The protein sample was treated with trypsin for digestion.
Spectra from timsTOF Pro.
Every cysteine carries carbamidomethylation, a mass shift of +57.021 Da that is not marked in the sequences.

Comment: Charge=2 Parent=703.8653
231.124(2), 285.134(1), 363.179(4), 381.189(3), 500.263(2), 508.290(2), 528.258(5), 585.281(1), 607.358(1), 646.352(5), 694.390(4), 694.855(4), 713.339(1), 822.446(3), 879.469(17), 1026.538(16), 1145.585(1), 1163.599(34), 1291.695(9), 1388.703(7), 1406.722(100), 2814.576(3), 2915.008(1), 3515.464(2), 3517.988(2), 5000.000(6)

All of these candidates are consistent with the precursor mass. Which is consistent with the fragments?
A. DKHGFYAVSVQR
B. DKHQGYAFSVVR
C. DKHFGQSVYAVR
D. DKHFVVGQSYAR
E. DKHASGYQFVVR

C, that is, DKHFGQSVYAVR. Matched ions (b and y): 7 for A, 6 for B, 13 for C, 7 for D and 5 for E.

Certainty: very high
Ion assignments:
m/z 508.290: y4
m/z 607.358: y5
m/z 694.390: y6
m/z 822.446: y7
m/z 879.469: y8
m/z 1026.538: y9
m/z 1163.599: y10
m/z 1291.695: y11
m/z 646.352: y11++
m/z 381.189: b3
m/z 528.258: b4
m/z 585.281: b5
m/z 713.339: b6
m/z 1145.585: y10-H2O
m/z 363.179: b3-H2O
m/z 500.263: a4
m/z 694.855: p-H2O++
m/z 1406.722: p
m/z 285.134: int. HF